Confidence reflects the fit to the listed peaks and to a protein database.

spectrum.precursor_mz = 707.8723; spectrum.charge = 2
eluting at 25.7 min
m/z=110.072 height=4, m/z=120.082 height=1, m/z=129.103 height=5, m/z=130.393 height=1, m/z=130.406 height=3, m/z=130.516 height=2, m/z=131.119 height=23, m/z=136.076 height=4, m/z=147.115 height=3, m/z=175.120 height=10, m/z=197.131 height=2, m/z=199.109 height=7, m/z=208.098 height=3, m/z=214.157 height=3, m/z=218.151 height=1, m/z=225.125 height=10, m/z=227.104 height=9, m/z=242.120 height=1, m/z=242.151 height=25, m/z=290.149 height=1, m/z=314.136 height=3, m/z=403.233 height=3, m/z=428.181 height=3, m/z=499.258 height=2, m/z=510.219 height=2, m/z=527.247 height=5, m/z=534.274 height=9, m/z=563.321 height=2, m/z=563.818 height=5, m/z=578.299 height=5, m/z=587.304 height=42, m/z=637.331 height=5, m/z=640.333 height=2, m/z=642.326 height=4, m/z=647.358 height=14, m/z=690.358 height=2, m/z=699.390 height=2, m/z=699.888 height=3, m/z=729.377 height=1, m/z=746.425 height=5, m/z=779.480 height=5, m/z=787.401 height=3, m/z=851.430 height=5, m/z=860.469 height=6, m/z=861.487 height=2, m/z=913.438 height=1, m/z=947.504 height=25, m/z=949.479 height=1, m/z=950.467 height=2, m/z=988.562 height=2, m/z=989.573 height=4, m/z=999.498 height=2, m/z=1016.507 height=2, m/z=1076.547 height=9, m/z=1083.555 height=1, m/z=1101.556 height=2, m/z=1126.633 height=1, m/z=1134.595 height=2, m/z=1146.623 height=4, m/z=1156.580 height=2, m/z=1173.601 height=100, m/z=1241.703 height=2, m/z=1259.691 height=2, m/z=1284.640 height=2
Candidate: LQPESNVIMLDR [90%]
Elemental formula: C60H103N17O20S; Error: +1.0 ppm; Share of listed intensity explained: 72%
Peak identities: {"175.120": "y(1)", "199.109": "int(PE-CO)", "214.157": "a(2)", "225.125": "b(2)-NH3", "227.104": "int(PE)", "242.151": "b(2)", "290.149": "y(2)", "314.136": "int(PES)", "403.233": "y(3)", "428.181": "int(PESN)", "527.247": "int(PESNV)", "534.274": "y(4)", "578.299": "y(10)-H2O++", "587.304": "y(10)++", "640.333": "int(PESNVI)", "642.326": "y(11)-H2O++", "647.358": "y(5)", "746.425": "y(6)", "860.469": "y(7)", "947.504": "y(8)", "1076.547": "y(9)", "1156.580": "y(10)-NH3", "1173.601": "y(10)", "1284.640": "y(11)-NH3"}
Apparently also in the isolation window: RIPIIADAYVER/2 at m/z 708.41, with y(5) 637.331, b(7) 779.480, y(10) 1146.623, b(11) 1241.703

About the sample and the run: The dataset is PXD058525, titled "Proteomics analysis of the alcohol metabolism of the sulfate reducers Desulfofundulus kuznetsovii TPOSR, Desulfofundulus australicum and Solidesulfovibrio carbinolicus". Recorded for this sample: material: cells; genotype: wild type; treatment: electron donor: ethanol; dose: 20 mM; medium: sulfate basal medium with cobalt and vitamin B12; time: mid-exponential phase. Proteolysis: trypsin. Precursors were fragmented using HCD; instrument: Orbitrap Exploris 480.